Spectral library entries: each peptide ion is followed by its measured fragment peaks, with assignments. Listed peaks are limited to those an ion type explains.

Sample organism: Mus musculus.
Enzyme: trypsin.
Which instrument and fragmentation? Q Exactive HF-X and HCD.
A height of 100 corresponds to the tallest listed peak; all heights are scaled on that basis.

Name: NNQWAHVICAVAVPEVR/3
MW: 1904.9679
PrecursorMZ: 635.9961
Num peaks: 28
143.118 7 int(AV-CO)
171.113 8 int(AV)
175.119 21 y1
212.067 9 b2-NH3
229.094 11 b2
250.645 19 y4(2+)
274.187 35 y2
326.171 5 int(VPE)
340.121 4 b3-NH3
357.150 5 b3
403.234 5 y3
483.256 14 y4-NH3
500.283 100 y4
533.747 12 b9(2+)
569.265 11 b10(2+)
599.352 26 y5
670.388 61 y6
751.325 8 b6
769.458 13 y7
840.499 8 y8
850.394 14 b7
943.503 22 y9
963.478 6 b8
1056.583 12 y10
1066.479 5 b9
1120.501 5 b10-NH3
1137.525 18 b10
1307.626 4 b12
Est. probability: 99%